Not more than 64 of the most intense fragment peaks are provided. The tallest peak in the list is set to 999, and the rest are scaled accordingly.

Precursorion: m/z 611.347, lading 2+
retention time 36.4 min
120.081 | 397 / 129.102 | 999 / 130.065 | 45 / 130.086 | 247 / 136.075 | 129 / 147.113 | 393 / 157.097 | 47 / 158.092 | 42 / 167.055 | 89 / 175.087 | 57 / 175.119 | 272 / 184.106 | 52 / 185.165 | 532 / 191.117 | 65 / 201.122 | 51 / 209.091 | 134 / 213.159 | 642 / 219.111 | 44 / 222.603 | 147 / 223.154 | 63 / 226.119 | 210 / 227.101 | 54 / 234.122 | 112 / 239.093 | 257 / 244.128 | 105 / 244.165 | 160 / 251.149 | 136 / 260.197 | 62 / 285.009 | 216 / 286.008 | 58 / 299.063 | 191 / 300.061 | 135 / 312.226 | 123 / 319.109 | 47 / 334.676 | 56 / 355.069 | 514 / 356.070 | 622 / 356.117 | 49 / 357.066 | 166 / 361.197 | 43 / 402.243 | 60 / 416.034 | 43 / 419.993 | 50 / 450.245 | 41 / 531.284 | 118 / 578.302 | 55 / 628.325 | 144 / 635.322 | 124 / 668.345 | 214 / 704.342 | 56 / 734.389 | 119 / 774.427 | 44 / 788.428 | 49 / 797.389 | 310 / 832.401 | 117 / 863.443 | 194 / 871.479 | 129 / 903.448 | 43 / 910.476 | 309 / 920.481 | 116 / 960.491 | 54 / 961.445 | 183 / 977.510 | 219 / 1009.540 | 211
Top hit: VLVIEHENLR
Conf.: 99%
Elemental formula: C54H92N16O16; Calculated monoisotopic mass: 1220.6877 Da; Bonds covered: 7 of 9; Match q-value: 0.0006; Source protein: GRIP and coiled-coil domain-containing protein 2 (Gcc2, Q8CHG3); Residues: 891-900; Protein's organism: Mus musculus
Annotation: 175.119 y1, 402.243 y3, 531.284 y4, 668.345 y5, 334.676 y5^2+, 797.389 y6, 910.476 y7, 1009.540 y8, 213.159 b2, 312.226 b3, 158.092 y1-NH3, 185.165 a2

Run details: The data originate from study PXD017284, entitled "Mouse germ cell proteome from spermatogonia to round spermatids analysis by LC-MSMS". Organism: Mus musculus. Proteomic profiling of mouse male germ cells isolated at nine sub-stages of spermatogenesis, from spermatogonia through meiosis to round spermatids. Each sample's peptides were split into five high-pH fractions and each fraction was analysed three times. Digest: trypsin. The measurements used Q Exactive HF as the mass spectrometer and HCD for fragmentation.